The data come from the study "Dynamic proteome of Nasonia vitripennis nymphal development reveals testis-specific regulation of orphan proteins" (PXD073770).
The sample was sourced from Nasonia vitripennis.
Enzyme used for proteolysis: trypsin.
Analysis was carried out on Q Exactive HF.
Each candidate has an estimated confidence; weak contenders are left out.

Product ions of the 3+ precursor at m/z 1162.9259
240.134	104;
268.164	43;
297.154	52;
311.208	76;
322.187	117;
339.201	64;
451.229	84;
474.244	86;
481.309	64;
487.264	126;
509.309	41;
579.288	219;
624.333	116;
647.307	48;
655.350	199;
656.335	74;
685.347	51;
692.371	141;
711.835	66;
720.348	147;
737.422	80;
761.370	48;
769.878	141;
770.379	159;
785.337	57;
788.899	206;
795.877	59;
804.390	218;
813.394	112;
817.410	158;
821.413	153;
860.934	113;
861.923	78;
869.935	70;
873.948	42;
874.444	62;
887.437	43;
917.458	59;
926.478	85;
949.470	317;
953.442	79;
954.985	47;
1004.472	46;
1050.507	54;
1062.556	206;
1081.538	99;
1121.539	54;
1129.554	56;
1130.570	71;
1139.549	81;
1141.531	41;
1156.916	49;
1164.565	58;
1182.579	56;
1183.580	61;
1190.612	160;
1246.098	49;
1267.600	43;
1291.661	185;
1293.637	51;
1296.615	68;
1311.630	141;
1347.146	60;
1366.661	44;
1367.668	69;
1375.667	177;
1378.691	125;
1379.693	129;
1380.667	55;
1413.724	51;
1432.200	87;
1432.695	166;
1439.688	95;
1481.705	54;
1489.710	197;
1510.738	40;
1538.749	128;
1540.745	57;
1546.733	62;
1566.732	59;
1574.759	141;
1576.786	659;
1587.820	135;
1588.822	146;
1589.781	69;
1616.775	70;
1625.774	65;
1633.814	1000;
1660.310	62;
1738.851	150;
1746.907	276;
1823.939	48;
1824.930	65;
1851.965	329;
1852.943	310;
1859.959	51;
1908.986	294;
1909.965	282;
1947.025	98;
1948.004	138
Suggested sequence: APAVGIDLGTTYSC[Carbamidomethyl]VGVFQHGKVEIIANDQGNR
Match probability: 0.90
Alternatives: none
Mods: carbamidomethylation on C14
Formula: C151H240N44O49S
Calculated monoisotopic mass: 3485.7362 Da
Precursor error: +5.7 ppm
Backbone bonds with an ion: 13 of 32
Source protein: Heat shock 70 kDa protein cognate 4 (100114493, A0A7M6UWG2)
Residues: 4-36
Species: Nasonia vitripennis
Precursor neutral mass: 3485.756 Da
Residues the ladder does not order: A1-A3, G5-I6, S13-H20, G21-V23, E24-I25, I26-D29, Q30-R33
Fragment assignments:
- b3, 240.13
- a4, 311.21
- b4, 339.20
- y4, 474.24
- a6, 481.31
- b6, 509.31
- b7, 624.33
- b8, 737.42
- y8, 887.44
- b22-NH3^2, 1121.54
- y10, 1129.55
- p-H2O^3, 1156.92
- y21^2, 1164.57
- y22^2, 1246.10
- b25-H2O^2, 1291.66
- y23^2, 1296.62
- y24^2, 1347.15
- y25-H2O^2, 1366.66
- y25^2, 1375.67
- y13, 1413.72
- y26^2, 1432.20
- y26^2 M+1, 1432.70
- y27^2, 1489.71
- y29^2, 1574.76
Likely co-fragmented peptide: TAASRPAPSNQTEQVSLLGPTSTQIQEIQEFR [z=3] - y2 322.19, y3 451.23, y4 579.29, b7 655.35, y5 692.37, y6 821.41, y7 949.47, y8 1062.56, b11 1081.54, b12 1182.58, y9 1190.61, b13 1311.63, y11 1378.69, b14 1439.69, b15 1538.75, y13 1576.79, b16 1625.77, y14 1633.81